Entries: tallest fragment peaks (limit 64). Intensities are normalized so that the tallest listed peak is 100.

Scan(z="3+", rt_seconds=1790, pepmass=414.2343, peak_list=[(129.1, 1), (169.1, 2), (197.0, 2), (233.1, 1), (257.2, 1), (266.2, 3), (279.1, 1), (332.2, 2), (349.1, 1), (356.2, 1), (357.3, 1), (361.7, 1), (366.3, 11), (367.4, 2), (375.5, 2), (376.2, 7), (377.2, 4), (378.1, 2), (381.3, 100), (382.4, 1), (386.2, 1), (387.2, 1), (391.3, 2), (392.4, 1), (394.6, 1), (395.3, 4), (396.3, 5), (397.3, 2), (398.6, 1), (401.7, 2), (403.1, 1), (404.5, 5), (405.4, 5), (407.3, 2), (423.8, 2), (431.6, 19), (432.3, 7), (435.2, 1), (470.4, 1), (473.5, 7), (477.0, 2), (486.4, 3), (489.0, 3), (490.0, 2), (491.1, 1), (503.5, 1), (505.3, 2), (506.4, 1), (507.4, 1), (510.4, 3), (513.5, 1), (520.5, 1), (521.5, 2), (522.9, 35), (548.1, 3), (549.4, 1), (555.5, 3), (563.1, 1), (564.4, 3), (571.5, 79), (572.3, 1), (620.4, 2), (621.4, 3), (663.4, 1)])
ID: VPVVDAEDRIK - 0.99
Chemical formula: C54H93N15O18
Monoisotopic mass: 1239.6823 Da
Error: -1.0 ppm
Share of listed intensity explained: 66%
Bonds covered: 7 of 10
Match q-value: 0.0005
Neutral mass: 1239.681 Da
Order not fixed by the main ion series: A6-E7, D8-I10
Explained peaks: y4^2+ 266.2, y6^2+ 366.3, y8^2+ 473.5, y9^2+ 522.9, y10^2+ 571.5, y10^3+ 381.3, b2 197.0, b4 395.3, b5 510.4, b10^2+ 548.1

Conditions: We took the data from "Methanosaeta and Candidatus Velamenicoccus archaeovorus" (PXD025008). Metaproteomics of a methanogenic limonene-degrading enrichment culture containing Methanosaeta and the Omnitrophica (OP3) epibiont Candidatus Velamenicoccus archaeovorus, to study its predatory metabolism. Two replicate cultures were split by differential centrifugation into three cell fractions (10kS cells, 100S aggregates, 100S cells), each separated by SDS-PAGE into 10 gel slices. The proteins were cleaved with trypsin. Mass spectrometer: LTQ Orbitrap Velos. Fragmentation method: CID. Fragment masses are of low resolution, good to about 0.5 m/z.